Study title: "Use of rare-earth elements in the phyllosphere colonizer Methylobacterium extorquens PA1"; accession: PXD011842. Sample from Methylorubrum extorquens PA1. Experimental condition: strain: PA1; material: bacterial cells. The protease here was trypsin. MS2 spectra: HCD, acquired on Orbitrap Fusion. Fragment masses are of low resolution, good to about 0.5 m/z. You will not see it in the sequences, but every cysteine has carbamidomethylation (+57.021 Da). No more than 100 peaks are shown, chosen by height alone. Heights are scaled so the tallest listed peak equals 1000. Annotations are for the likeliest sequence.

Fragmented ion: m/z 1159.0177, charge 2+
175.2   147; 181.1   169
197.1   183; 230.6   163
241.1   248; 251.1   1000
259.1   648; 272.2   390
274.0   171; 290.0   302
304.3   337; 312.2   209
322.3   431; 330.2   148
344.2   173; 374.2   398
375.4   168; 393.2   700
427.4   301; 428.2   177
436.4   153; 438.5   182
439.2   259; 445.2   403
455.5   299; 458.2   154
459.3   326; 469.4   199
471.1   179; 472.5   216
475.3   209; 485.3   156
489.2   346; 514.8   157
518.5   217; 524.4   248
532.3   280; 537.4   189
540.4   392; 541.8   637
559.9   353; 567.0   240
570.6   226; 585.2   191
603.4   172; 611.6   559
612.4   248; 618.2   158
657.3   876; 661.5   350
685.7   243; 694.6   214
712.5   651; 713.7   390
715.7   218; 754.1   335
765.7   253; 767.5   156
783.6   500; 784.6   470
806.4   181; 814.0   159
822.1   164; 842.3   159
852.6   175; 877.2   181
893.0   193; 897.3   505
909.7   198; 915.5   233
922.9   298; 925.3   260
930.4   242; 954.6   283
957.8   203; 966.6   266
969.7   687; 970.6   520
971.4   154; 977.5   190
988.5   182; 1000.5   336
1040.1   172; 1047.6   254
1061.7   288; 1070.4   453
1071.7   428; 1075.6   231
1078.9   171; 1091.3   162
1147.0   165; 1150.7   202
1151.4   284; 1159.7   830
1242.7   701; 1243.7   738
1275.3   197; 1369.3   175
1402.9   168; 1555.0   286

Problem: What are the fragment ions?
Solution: 251.1 = b2, 1242.7 = b12, 393.2 = b4, 969.7 = b9, 712.5 = b7, 611.6 = b6, 970.6 = b9 isotope, 783.6 = b8, 322.3 = b3, 540.4 = b5, 304.3 = b3-H2O, 290.0 = y3, 1075.6 = y10, 694.6 = b7-H2O, 877.2 = y8

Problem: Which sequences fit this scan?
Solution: HLAAFATAWTGDPTLDDDEEAA
Match confidence: confident, 99%

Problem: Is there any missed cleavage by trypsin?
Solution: No site was missed.

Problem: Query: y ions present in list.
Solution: y3, y8 and y10.

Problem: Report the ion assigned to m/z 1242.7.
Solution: The ion b12 accounts for m/z 1242.7: the first 12 residues (HLAAFATAWTGD), charge 1+.

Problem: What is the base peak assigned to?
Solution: m/z 251.1: b2, the first 2 residues (HL), charge 1+.